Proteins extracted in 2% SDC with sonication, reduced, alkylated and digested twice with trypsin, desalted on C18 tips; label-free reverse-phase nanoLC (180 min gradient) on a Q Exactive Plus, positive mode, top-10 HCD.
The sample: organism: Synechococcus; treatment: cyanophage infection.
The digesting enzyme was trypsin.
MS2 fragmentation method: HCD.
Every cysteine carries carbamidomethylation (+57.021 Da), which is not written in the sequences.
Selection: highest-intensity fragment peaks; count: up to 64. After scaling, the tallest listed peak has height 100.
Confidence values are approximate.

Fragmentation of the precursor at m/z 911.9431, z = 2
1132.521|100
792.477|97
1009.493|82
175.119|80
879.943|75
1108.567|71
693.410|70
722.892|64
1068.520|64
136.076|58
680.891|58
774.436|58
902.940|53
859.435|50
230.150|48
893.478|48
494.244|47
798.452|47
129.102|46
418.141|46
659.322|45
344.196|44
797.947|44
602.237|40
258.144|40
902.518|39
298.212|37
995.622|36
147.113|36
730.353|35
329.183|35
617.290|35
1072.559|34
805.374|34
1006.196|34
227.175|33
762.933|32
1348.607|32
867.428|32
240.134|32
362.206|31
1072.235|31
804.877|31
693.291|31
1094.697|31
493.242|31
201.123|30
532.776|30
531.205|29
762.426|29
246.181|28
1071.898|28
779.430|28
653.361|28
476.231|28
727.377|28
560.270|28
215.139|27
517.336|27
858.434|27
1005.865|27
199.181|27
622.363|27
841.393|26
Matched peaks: y1 = 175.12, y4 = 494.24, y7 = 841.39, y10 = 1132.52, y11++ = 617.29, y12 = 1348.61, y14++ = 804.88, b2 = 215.14, b3 = 362.21, y4-H2O = 476.23, y10-CH4SO = 1068.52, b3-H2O = 344.20, p-CH4SO++ = 879.94, p-H2O++ = 902.94, y14++ isotope = 805.37
Peptide call: LTFLDTPGHEAFTAM(+15.99)R
Match confidence: 0.50
Next best: ITFLDTPGHEAFTAM(+15.99)R, 0.50
These differ only by I and L, which have the same mass.
Observed mass: 1821.872 Da